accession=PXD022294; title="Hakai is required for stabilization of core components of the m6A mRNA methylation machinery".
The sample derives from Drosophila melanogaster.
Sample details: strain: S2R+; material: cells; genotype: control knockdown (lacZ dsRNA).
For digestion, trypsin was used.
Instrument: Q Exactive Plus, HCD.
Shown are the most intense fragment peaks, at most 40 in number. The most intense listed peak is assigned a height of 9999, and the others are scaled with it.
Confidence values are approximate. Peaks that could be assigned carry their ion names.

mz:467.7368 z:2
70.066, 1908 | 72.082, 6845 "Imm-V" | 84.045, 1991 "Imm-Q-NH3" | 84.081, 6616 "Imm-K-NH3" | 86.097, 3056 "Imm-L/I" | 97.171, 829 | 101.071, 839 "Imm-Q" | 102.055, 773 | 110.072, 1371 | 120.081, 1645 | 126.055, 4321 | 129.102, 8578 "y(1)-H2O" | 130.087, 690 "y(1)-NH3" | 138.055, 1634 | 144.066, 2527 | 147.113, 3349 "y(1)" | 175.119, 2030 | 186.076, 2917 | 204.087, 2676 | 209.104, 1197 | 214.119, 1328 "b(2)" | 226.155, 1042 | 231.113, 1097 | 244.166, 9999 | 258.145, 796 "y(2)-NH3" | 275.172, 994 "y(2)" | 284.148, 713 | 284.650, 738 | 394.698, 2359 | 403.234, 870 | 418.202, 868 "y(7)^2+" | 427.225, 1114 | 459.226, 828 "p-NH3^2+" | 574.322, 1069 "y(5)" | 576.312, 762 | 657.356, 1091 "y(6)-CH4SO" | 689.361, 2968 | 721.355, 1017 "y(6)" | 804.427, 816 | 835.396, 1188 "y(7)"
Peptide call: VNM[Oxidation]DAIQK
Match probability: 99%
Also possible: -
Modified residues: oxidation on M3
Chemical formula: C38H67N11O14S
Mass error: +0.1 ppm
Matched intensity: 47%
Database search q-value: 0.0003
Neutral mass: 933.459 Da
Residues the ladder does not order: D4-I6